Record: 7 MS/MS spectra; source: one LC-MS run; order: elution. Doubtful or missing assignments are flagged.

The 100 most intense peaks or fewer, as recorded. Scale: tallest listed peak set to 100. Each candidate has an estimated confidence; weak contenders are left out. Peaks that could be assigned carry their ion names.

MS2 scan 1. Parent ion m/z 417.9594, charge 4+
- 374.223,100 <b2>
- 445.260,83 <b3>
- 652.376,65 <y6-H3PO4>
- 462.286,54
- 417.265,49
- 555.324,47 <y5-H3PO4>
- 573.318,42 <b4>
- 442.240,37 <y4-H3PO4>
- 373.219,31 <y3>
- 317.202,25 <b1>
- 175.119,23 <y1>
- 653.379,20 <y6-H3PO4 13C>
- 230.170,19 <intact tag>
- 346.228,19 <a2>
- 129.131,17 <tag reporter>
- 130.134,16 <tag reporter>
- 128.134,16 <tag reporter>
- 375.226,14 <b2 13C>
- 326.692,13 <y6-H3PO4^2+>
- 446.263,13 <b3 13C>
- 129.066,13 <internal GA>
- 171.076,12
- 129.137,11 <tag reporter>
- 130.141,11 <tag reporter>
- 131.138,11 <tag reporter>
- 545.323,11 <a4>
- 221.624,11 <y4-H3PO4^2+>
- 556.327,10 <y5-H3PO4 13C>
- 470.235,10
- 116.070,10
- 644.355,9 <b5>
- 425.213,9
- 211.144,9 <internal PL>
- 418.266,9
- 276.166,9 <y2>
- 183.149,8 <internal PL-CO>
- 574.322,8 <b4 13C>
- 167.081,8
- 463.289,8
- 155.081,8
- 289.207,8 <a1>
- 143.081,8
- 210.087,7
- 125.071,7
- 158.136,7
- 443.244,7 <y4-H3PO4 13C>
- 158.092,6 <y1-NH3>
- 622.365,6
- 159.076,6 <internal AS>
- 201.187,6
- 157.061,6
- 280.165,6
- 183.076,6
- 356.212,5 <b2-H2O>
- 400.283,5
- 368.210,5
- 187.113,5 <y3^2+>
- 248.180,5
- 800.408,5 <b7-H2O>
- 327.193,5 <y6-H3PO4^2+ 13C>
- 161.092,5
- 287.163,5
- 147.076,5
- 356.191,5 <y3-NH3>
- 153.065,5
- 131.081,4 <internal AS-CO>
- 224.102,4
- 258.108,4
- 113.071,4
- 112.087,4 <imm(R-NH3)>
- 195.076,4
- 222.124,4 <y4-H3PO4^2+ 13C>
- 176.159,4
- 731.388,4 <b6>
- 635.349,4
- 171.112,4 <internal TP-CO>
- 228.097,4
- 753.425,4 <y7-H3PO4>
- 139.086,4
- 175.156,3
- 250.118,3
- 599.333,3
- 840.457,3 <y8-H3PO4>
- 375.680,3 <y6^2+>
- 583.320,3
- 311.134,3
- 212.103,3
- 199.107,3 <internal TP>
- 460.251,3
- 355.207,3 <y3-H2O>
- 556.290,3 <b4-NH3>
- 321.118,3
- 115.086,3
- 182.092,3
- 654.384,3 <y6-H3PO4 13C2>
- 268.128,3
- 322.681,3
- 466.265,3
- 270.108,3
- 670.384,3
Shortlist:
- [+229.1629]-SGAQASSTPLS[+79.9663]PTR (very high, 99%)
Mass error: +0.1 ppm

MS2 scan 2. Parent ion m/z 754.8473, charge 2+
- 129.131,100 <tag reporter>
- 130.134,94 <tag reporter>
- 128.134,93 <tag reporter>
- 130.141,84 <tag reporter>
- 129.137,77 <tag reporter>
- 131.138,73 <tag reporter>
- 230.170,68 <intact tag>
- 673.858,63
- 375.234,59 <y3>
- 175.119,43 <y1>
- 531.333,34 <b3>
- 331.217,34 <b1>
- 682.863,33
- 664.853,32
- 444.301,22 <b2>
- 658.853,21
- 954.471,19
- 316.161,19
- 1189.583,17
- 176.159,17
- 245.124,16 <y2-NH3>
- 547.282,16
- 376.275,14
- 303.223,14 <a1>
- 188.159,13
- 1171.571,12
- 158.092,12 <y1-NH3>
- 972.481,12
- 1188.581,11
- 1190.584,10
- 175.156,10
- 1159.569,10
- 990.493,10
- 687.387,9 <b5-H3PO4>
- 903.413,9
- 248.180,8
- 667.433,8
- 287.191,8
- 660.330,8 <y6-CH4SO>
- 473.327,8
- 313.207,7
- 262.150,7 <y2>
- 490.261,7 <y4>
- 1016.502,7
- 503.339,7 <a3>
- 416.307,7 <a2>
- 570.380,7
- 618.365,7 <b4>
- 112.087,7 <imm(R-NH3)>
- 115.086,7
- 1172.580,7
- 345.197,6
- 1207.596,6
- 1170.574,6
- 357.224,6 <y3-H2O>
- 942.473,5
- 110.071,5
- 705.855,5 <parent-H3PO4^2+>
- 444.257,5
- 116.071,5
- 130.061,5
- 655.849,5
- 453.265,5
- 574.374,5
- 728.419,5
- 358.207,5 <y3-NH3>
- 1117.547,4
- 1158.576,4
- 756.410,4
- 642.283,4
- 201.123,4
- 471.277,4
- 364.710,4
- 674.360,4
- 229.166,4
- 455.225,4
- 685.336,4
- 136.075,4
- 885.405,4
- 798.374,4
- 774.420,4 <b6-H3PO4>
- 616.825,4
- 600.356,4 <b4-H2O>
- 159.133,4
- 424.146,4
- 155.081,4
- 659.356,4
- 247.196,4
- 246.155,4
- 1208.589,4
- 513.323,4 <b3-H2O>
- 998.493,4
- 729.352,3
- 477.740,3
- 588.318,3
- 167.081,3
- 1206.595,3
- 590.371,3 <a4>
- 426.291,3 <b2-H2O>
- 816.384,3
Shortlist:
- [+229.1629]-TLSSS[+79.9663]SM[+15.9949]DLSR (low, 60%)
- [+229.1629]-TLSSSS[+79.9663]M[+15.9949]DLSR (very low, 30%)
- [+229.1629]-TLSS[+79.9663]SSM[+15.9949]DLSR (very low, 5%)

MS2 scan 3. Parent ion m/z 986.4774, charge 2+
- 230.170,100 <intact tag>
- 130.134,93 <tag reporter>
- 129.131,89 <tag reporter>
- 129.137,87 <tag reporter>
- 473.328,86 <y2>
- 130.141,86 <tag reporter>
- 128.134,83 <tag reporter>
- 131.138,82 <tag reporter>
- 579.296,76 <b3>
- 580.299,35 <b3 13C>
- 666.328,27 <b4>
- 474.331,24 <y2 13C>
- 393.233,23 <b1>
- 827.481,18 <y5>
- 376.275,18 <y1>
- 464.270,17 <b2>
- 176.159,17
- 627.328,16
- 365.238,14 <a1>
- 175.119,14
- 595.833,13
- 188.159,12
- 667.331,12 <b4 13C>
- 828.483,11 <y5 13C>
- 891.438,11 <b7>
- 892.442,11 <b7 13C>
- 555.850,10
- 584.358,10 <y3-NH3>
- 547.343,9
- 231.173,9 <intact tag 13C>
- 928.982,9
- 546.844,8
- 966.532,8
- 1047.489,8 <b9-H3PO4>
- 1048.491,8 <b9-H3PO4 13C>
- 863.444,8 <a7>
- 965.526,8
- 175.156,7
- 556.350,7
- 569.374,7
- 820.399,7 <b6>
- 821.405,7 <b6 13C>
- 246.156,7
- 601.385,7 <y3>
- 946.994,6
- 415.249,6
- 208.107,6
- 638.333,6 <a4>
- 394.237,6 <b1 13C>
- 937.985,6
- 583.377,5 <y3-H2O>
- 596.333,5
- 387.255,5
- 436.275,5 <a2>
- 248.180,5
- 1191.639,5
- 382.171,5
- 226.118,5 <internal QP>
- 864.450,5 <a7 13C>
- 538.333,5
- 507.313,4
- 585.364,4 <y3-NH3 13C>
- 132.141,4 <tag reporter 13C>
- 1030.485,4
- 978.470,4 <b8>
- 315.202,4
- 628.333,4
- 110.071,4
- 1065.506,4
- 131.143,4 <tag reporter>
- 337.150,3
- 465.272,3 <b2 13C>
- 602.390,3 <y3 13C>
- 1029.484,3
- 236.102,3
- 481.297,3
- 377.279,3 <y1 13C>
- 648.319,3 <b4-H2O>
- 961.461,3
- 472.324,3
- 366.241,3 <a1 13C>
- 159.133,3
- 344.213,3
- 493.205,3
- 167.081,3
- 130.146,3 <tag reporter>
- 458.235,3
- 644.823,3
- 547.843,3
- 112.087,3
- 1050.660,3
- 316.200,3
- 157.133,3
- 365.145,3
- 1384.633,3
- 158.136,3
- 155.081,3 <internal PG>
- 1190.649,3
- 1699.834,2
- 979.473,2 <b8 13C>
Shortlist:
- [+229.1629]-YADSPGASS[+79.9663]PEQPK[+229.1629] (very high, 98%)
Mass error: +0.5 ppm

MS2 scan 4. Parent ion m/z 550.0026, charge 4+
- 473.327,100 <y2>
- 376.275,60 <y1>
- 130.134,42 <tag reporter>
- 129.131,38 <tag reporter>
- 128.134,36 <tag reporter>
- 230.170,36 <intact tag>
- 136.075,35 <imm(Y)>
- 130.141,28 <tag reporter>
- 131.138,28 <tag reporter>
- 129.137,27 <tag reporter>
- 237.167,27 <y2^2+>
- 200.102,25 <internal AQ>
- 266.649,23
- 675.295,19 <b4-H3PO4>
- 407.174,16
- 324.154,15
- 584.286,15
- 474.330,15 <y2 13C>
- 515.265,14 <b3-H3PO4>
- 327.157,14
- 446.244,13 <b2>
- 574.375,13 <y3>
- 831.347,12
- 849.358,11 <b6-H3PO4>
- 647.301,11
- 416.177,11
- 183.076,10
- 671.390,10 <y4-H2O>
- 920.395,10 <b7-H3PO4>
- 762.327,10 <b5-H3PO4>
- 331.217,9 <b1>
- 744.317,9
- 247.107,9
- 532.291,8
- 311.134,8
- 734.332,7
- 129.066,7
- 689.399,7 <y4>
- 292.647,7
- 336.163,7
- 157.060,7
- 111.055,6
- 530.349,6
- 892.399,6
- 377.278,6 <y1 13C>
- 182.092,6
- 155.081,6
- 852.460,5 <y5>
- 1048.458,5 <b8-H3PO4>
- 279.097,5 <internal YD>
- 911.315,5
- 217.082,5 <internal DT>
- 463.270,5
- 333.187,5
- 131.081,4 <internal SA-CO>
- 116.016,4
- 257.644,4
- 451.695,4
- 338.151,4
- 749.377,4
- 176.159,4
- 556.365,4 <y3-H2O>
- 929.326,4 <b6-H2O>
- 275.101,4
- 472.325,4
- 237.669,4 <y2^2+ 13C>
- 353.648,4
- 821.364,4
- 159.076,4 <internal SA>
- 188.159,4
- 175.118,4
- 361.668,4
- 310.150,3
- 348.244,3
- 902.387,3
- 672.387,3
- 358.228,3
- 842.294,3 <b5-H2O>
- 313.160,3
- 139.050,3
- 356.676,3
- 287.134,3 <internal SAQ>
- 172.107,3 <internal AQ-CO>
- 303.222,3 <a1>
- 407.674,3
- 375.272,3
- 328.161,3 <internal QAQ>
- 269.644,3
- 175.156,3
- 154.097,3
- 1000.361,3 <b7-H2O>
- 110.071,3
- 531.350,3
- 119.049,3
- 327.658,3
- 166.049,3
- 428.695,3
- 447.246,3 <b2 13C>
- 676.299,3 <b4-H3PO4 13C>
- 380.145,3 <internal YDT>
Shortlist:
- [+229.1629]-TDS[+79.9663]C[+57.0215]SSAQAQYDTPK[+229.1629] (very high, 98%)
Mass error: +0.1 ppm

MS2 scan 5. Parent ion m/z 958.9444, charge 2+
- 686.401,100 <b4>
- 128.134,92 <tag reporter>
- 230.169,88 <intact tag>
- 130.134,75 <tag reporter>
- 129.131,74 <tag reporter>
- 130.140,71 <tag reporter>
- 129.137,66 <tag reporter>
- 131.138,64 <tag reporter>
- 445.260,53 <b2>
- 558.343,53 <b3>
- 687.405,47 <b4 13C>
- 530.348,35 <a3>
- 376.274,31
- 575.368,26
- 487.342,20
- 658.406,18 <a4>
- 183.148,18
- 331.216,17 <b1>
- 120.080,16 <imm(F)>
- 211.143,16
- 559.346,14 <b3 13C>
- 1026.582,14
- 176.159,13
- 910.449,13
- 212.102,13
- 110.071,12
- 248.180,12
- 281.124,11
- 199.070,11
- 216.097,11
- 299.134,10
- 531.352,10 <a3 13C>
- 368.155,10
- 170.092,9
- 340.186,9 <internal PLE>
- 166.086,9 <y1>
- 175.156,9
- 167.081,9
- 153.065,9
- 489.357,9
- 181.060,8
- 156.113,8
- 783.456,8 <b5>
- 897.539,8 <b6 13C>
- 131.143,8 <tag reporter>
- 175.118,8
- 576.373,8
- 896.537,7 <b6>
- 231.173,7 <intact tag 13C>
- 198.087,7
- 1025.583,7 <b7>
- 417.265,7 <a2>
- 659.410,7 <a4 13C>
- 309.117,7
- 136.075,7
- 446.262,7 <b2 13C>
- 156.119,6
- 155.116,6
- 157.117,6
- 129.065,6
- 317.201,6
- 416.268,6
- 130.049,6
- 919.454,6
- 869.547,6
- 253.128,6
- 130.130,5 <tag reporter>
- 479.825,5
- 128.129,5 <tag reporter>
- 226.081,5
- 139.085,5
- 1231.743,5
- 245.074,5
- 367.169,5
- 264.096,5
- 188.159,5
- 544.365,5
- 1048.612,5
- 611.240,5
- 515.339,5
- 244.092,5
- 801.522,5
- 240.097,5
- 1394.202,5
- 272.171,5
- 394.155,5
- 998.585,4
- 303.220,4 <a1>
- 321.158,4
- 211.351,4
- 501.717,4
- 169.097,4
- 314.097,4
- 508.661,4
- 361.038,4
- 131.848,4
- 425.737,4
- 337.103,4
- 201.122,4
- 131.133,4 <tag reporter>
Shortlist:
- [+229.1629]-TNLQPLES[+79.9663]TQSQDF (very low, 35%)
- [+229.1629]-TNLQPLEST[+79.9663]QSQDF (very low, 30%)
- [+229.1629]-TNLQPLESTQS[+79.9663]QDF (very low, 30%)

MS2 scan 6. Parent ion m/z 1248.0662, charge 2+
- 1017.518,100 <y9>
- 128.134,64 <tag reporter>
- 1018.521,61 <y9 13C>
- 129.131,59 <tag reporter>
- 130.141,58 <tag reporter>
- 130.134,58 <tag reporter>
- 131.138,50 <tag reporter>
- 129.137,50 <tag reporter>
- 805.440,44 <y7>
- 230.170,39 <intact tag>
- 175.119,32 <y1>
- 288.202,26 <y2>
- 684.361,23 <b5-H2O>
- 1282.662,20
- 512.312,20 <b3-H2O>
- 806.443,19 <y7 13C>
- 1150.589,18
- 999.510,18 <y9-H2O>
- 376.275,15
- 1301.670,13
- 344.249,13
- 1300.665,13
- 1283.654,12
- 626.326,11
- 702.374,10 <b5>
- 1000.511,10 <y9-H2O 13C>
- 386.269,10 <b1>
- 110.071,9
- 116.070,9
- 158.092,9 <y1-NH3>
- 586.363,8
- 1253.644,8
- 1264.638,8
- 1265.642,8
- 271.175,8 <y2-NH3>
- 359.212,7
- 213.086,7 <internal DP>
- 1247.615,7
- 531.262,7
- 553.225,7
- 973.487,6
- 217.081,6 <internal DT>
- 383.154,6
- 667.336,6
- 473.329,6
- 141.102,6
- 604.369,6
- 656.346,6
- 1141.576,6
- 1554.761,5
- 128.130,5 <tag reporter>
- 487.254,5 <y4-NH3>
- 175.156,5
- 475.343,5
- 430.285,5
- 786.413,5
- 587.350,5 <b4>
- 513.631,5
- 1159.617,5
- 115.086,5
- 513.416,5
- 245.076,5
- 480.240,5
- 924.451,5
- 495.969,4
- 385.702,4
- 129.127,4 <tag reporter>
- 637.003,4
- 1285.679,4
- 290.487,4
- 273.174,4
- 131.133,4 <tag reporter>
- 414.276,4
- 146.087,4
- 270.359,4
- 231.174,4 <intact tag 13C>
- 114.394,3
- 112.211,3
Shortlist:
- [+229.1629]-RGSGDT[+79.9663]S[+79.9663]SLIDPDTSLSELR (very low, 20%)
- [+229.1629]-RGSGDTS[+79.9663]S[+79.9663]LIDPDTSLSELR (very low, 15%)
- [+229.1629]-RGSGDT[+79.9663]SS[+79.9663]LIDPDTSLSELR (very low, 15%)
- [+229.1629]-RGS[+79.9663]GDTS[+79.9663]SLIDPDTSLSELR (very low, 15%)

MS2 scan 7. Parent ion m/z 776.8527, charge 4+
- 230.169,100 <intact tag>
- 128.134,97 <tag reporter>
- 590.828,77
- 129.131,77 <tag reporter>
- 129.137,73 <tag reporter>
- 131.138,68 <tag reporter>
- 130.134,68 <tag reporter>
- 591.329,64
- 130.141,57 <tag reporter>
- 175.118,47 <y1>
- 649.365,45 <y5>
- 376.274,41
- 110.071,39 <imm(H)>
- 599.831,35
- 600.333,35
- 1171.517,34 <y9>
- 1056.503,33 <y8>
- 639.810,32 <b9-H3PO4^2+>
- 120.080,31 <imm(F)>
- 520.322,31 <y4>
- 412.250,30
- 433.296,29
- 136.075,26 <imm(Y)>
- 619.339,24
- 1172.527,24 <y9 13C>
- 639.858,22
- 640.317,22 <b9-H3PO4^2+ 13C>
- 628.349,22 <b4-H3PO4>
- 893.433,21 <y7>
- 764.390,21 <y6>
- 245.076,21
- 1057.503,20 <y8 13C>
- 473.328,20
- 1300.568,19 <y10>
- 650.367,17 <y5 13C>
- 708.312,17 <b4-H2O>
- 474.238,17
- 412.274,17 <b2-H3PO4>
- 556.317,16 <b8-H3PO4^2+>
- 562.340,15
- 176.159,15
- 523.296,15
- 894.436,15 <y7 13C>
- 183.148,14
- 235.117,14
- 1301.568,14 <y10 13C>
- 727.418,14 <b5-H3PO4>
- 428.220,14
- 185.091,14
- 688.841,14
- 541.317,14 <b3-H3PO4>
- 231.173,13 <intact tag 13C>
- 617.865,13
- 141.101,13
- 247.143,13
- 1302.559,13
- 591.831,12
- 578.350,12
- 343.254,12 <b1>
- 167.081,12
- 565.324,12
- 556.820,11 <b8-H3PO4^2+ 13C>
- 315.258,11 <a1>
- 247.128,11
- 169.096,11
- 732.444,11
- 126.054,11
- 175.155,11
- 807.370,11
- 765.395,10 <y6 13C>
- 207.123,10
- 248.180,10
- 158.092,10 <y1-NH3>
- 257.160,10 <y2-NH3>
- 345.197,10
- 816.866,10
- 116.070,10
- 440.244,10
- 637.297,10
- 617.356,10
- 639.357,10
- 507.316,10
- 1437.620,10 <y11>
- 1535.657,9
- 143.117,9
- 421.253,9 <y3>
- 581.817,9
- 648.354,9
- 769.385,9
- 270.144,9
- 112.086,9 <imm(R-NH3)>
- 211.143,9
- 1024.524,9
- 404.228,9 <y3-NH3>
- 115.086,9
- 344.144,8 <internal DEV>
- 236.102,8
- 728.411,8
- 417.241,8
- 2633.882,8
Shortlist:
- [+229.1629]-IS[+79.9663]ESVLRDS[+79.9663]PPPHEDYEDEVFVR (very high, 99%)
Mass error: +1.2 ppm

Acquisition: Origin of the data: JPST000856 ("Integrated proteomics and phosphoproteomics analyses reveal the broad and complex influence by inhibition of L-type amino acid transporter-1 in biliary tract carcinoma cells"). The origin of the sample is Homo sapiens. Sample conditions: strain: KKU-213; material: biliary tract cancer cells; extract: IMAC phosphopeptide enrichment. Enzyme: trypsin. Acquisition was done on Q Exactive.